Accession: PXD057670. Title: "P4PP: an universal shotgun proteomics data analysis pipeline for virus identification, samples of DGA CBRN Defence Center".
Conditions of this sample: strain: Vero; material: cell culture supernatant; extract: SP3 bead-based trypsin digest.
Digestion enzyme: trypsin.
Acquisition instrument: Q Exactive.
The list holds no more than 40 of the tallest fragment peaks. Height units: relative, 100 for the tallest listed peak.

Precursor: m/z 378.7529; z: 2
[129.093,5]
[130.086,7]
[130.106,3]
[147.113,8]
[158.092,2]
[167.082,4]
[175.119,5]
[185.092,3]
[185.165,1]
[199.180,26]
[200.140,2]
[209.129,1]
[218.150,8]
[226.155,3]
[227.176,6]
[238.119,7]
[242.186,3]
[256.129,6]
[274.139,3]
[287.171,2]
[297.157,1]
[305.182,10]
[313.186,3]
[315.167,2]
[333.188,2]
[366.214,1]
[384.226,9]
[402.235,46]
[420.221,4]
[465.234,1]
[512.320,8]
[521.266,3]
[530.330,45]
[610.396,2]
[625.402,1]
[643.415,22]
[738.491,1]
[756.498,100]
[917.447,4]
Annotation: 130.086 = y1-NH3 | 147.113 = y1 | 167.082 = internal-PS-H2O | 185.092 = internal-PS | 199.180 = a2 | 200.140 = y2-H2O | 218.150 = y2 | 226.155 = internal-KP | 227.176 = b2 | 238.119 = internal-PSA-H2O | 242.186 = internal-LK | 256.129 = internal-PSA | 287.171 = y3-H2O | 305.182 = y3 | 313.186 = internal-KPS | 384.226 = y4-H2O | 402.235 = y4 | 512.320 = y5-H2O | 530.330 = y5 | 610.396 = b6 | 625.402 = y6-H2O | 643.415 = y6 | 756.498 = prec
Proposed peptide: LLKPSAK [confident]
PTMs: none
Chemical formula: C35H65N9O9
Share of listed intensity explained: 89%
Backbone bonds with an ion: 6 of 6
Observed mass: 755.491 Da